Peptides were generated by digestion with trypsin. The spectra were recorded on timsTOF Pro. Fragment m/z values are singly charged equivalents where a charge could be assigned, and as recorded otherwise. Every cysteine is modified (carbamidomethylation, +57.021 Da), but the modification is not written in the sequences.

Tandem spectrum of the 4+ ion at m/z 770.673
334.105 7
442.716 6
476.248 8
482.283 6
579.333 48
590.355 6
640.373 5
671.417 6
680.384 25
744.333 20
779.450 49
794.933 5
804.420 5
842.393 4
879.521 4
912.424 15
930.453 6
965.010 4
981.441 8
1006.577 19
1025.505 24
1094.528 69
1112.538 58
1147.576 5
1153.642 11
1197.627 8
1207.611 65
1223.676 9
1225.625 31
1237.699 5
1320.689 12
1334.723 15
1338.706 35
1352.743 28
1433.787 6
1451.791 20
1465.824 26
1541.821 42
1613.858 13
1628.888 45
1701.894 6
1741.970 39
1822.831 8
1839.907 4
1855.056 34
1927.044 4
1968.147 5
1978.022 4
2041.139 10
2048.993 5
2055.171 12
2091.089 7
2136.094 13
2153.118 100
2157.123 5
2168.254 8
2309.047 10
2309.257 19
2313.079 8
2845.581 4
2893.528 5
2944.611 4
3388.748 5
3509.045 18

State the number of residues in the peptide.
Residue count: 28.

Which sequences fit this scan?
1) M[+15.9949]ADPAKNPALSILLYIQAFQVVTPHLGR (0.99)

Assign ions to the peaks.
334.105 b3, 476.248 internal YIQA, 482.283 y4, 579.333 y5, 680.384 y6, 744.333 b7, 779.450 y7, 912.424 b9, 1006.577 y9, 1025.505 b10, 1094.528 b11-H2O, 1112.538 b11, 1153.642 y10, 1197.627 a12, 1207.611 b12-H2O, 1225.625 b12, 1320.689 b13-H2O, 1334.723 y12-H2O, 1338.706 b13, 1352.743 y12, 1433.787 b14-H2O, 1451.791 b14, 1465.824 y13, 1628.888 y14, 1741.970 y15, 1855.056 y16, 1927.044 b18, 1968.147 y17, 2055.171 y18, 2168.254 y19

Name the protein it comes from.
Nischarin (Nisch, Q80TM9), residues 1425 to 1452.

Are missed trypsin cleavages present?
The number of missed sites is 1: after K6.

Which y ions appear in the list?
y4, y5, y6, y7, y9, y10, y12, y13, y14, y15, y16, y17, y18 and y19.